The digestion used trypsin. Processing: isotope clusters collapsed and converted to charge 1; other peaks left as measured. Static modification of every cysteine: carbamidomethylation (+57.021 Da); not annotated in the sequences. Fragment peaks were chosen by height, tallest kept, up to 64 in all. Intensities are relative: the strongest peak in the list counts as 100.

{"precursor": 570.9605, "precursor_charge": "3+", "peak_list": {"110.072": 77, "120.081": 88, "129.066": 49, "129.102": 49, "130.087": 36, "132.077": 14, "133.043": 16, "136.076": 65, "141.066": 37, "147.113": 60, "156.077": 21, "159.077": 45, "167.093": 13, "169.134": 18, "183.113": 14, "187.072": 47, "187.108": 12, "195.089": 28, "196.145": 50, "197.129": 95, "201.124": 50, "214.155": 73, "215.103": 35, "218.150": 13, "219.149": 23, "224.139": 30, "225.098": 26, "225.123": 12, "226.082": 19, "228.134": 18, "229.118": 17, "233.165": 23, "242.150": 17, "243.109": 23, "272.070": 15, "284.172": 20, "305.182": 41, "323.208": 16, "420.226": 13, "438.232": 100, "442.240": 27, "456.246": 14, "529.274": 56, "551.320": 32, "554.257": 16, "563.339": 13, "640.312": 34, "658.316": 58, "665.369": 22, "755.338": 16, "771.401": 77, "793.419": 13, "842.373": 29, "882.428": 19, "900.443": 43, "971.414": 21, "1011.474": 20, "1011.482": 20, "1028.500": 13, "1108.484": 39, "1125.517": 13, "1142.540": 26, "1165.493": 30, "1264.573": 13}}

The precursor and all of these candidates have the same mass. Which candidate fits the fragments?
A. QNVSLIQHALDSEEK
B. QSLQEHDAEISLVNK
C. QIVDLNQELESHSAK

C. Compare the matched b and y ions: 2 for A, 1 for B and 12 for C.

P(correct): 99%
Matched peaks:
438.232  b4-18
771.401  y7
110.072  imm. H
214.155  a2
147.113  y1
658.316  y6
529.274  y5
201.124  y2-17
129.102  y1-18
159.077  int. SA
900.443  y8
305.182  y3
141.066  int. SA-18
130.087  y1-17
215.103  int. VD
640.312  y6-18
551.320  b5-18
224.139  b2-18
442.240  y4
225.098  int. SH
1142.540  y10
243.109  int. NQ
1011.474  y9-17
882.428  y8-18
228.134  int. LN
229.118  int. DL
242.150  b2
323.208  b3-18
456.246  b4
1028.500  y9
793.419  b7-18
218.150  y2
1125.517  y10-17
187.108  int. VD-28
225.123  b2-17